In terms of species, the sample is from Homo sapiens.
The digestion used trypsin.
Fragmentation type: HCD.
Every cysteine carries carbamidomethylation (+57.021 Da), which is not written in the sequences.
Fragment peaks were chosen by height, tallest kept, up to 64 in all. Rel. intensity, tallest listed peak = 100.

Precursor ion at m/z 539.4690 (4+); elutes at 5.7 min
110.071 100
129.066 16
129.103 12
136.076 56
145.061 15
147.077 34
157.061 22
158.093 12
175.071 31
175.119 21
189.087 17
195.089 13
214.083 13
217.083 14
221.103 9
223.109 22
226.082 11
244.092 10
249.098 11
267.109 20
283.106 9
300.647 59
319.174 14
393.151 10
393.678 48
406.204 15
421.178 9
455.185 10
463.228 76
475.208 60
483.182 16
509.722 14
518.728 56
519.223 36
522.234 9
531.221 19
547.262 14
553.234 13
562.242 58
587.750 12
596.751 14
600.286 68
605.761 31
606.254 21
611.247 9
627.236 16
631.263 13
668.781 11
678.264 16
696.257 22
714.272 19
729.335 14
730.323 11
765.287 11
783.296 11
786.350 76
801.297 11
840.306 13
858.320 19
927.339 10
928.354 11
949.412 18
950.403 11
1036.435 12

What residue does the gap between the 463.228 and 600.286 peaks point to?
Gap: 137.058 | Match: histidine (H) | Residue mass: 137.059

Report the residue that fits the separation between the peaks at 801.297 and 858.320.
They sit 57.023 apart, and that matches glycine (G) (residue mass 57.021).

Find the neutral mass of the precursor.
The calculation (m/z − 1.00728) × 4 returns 2153.847 Da.

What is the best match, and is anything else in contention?
SEQ[Deamidated]HGSSSGSSSSYGQ[Deamidated]HGSGSR (fairly confident)

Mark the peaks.
110.071 immonium H
463.228 y(5)
786.350 y(8)
600.286 y(6)
475.208 y(9)²⁺
300.647 y(6)²⁺
562.242 y(11)²⁺
518.728 y(10)²⁺
136.076 immonium Y
393.678 y(8)²⁺
147.077 int(SS-CO)
175.071 int(SS)
605.761 y(12)²⁺
696.257 b(7)-H2O
157.061 int(SS-H2O)
223.109 y(5)-H2O²⁺
175.119 y(1)
267.109 int(Q[Deamidated]H)
714.272 b(7)
858.320 b(9)
949.412 y(9)
189.087 a(2)
627.236 b(6)
483.182 b(4)
406.204 y(4)
145.061 int(GS)
217.083 b(2)
509.722 y(10)-H2O²⁺
729.335 y(7)
596.751 y(12)-H2O²⁺
319.174 y(3)
553.234 y(11)-H2O²⁺
195.089 y(4)-NH3²⁺
840.306 b(9)-H2O
1036.435 y(10)
158.093 y(1)-NH3
783.296 b(8)-H2O
668.781 y(14)-H2O²⁺
801.297 b(8)
927.339 b(10)-H2O
455.185 a(4)

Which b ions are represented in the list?
b2, b4, b6, b7, b8 and b9.

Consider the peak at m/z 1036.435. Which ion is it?
Identity of m/z 1036.435: y(10) - the last 10 residues (SYGQHGSGSR), charge 1+.

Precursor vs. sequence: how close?
Expected m/z 539.4693; deviation -0.6 ppm.

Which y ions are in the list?
y1, y3, y4, y5, y6, y7, y8, y9, y10, y11 and y12.